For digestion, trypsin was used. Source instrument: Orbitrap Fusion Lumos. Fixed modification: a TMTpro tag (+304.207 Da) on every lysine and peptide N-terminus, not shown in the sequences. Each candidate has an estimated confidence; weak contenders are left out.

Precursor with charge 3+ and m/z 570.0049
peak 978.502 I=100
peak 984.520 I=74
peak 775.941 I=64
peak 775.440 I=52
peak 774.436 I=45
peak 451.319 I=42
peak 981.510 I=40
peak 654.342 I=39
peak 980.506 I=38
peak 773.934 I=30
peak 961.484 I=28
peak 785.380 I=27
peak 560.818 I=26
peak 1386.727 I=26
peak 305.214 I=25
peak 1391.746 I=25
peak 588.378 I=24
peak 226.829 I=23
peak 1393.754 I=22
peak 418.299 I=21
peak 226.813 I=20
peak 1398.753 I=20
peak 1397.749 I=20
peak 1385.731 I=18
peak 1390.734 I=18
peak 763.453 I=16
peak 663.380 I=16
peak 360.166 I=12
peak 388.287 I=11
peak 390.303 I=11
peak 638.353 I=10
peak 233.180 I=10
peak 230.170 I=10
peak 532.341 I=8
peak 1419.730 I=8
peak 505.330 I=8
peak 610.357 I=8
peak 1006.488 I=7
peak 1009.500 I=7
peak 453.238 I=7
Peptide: IAGINIPDHK with a sodium ion in place of a proton (+21.982 Da) (unlocalised), doubtful, 25% / another sequence or form, leaning, 75%
Peak assignments: 451.319: y1; 588.378: y2; 418.299: b1; 390.303: a1; 305.214: cleaved tag